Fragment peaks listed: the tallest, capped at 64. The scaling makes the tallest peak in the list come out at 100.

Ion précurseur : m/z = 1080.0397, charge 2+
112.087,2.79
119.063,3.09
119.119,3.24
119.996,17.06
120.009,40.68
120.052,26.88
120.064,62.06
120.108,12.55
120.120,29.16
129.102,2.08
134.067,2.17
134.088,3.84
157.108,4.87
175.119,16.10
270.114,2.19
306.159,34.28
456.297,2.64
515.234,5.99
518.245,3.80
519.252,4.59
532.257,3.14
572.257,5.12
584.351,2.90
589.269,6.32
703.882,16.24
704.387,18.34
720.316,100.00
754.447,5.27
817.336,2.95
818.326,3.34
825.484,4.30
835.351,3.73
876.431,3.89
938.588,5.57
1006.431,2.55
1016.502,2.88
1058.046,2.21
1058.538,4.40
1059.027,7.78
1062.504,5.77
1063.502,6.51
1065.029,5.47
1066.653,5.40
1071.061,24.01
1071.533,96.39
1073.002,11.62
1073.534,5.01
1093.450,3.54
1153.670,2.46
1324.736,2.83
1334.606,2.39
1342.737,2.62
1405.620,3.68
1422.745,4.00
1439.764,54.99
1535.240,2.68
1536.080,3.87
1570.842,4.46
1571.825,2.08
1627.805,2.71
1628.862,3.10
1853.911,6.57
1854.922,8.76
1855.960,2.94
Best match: RLVSGAAVALQSGNDMGPEMR, near certain, 99%
Modified residues: none
Chemical formula: C88H151N29O30S2
Theoretical neutral mass: 2158.0623 Da
Matched intensity: 53%
Bonds covered: 13 of 20
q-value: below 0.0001
Protein match: Chaperone protein HtpG (htpG, B2UP42)
Precursor neutral mass: 2158.065 Da
Residues the ladder does not order: R1-S4, G5-A6, A7-V8, G13-N14, P18-E19
Peak labels: imm R-NH3 (112.087) | y1-H2O (157.108) | y1 (175.119) | y2 (306.159) | b4 (456.297) | y4-NH3 (515.234) | y4 (532.257) | y5-NH3 (572.257) | b6 (584.351) | y5 (589.269) | y6 (720.316) | b8 (754.447) | y7-H2O (817.336) | y7-NH3 (818.326) | b9 (825.484) | y7 (835.351) | b10 (938.588) | b11 (1066.653) | precursor-NH3++ (1071.533) | y10 (1093.450) | b12 (1153.670) | b14 (1324.736) | y12 (1334.606) | y13 (1405.620) | b15-NH3 (1422.745) | b15 (1439.764) | b17 (1627.805) | b19 (1853.911) | b19 M+1 (1854.922)

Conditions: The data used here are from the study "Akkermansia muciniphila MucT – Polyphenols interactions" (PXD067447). The specimen is from Akkermansia muciniphila ATCC BAA-835. Experimental condition: strain: MucT (ATCC BAA-835); material: cells; medium: basal medium; treatment: vehicle control; time: 21 h. Digestion enzyme: trypsin. Setup: Orbitrap Exploris 480, HCD.